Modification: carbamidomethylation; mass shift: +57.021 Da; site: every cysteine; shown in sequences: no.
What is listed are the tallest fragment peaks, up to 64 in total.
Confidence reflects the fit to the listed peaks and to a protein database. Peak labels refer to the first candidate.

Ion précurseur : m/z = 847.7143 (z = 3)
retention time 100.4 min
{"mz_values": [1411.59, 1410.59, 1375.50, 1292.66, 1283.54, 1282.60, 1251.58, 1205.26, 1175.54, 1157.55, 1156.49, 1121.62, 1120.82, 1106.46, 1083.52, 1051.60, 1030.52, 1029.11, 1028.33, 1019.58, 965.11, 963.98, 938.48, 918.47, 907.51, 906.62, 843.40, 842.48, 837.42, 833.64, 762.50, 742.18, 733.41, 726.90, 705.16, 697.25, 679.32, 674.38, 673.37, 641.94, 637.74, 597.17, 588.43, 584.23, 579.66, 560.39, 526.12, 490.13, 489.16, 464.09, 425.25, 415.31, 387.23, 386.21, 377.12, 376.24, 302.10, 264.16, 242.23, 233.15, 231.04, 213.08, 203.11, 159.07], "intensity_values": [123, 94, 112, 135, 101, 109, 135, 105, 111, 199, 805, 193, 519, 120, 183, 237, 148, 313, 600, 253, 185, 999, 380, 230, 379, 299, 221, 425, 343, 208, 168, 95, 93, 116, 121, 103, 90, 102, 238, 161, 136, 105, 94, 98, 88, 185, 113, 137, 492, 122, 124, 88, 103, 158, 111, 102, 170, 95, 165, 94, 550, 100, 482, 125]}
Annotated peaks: 489.16 y4+, 673.37 y6+ +LA, 1030.52 y9+ +LED, 584.23 y10++ +H, 1282.60 y11+ +D, 641.94 y11++, 1410.59 y12+ +Q, 762.50 y13++ +L, 842.48 y14++ +C, 1028.33 y17++ +ELE, 1120.82 y19++ +GQ, 1156.49 y20++ +A, 231.04 b2+ +TE, 302.10 b3+ +A, 213.08 b2-H2O+, 203.11 a2+, 490.13 y4+ 13C, 674.38 y6+ 13C, 1283.54 y11+ 13C
Top candidate: TEAGQELECLQDHLEDLAPGCR
Est. probability: 0.99
PTMs: only the fixed ones
Calculated monoisotopic mass: 2540.1272 Da
Precursor mass error: -2.4 ppm
Intensity explained: 40%
Backbone bonds with an ion: 11 of 21
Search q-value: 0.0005
Source protein: Golgi apparatus protein 1 (glg1a, A0A8M1PU45)
Protein's organism: Danio rerio
Order taken from the database: T1-E2, G4-Q5, E6-E8, L14-D16, L17-A18, P19-R22

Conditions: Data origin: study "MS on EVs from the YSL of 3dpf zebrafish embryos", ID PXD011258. Sample organism: Danio rerio. Conditions of this sample: material: extracellular vesicles. The proteins were cleaved with trypsin. Precursors were fragmented using HCD; instrument: LTQ Orbitrap. MS2 resolution: low (0.5 m/z tolerance).